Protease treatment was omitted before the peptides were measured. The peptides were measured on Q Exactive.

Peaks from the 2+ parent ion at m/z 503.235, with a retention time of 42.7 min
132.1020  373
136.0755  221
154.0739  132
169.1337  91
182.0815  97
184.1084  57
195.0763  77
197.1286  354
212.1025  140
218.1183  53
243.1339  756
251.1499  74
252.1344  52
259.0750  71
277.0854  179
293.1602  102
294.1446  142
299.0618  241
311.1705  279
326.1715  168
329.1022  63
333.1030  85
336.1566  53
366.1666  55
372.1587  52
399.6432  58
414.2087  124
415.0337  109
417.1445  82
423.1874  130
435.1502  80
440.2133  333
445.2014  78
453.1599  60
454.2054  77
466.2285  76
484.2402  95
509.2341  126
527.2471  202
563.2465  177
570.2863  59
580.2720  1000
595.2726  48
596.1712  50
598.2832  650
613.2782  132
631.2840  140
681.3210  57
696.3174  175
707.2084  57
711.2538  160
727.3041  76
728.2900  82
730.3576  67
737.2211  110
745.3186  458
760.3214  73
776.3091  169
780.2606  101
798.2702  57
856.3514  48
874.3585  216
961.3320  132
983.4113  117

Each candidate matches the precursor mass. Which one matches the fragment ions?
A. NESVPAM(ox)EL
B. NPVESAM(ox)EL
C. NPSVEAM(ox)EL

Candidate B, NPVESAM(ox)EL. Count the b and y ions that match: 5 for A, 8 for B and 6 for C.

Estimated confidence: near certain
Annotated peaks:
132.10	y1+
169.13	internal-PV-CO
184.11	a2+
195.08	b2-NH3+
197.13	internal-PV
212.10	b2+
243.13	y2-H2O+
259.08	internal-M(ox)E-H2O
277.09	internal-M(ox)E
293.16	b3-H2O+
294.14	b3-NH3+
311.17	b3+
326.17	internal-PVE
423.19	b4-NH3+
440.21	b4+
484.24	internal-PVESA
509.23	b5-H2O+
527.25	b5+
570.29	a6+
580.27	b6-H2O+
598.28	b6+
681.32	b7-CH4SO+
727.30	b7-H2O+
728.29	b7-NH3+
730.36	y7-CH4SO+
745.32	b7+
856.35	b8-H2O+
874.36	b8+